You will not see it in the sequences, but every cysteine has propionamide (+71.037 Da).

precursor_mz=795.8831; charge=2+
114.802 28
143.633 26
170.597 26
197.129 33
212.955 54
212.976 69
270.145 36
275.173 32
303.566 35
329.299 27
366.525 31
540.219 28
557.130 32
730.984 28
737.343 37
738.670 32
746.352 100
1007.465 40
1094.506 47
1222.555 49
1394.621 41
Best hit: VPATGASSATSEAGEAGK
Assignment confidence: probable, 90%
Not ruled out: none
PTMs: none; Formula: C64H107N19O28; Calculated monoisotopic mass: 1589.7533 Da; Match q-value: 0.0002; From protein: Kelch domain containing 7A (KLHDC7A, G3MX28); Position in protein: 107-124; Measured neutral mass: 1589.752 Da; Order not fixed by the main ion series: A3-T4, G5-A6, S8-E15, A16-K18
Peak assignments: 746.352 y17^2+, 1222.555 y14, 1094.506 y12, 1007.465 y11, 737.343 y17-H2O^2+, 270.145 int. PAT, 197.129 b2, 275.173 y3

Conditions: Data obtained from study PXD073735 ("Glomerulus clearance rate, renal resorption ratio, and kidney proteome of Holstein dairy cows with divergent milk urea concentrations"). The analysed material came from Bos taurus. Sample details: strain: German Holstein; material: kidney cortex and medulla; medium: total mixed ration, 15% crude protein. The sample was digested using trypsin. Tandem mass spectra were obtained on Q Exactive HF.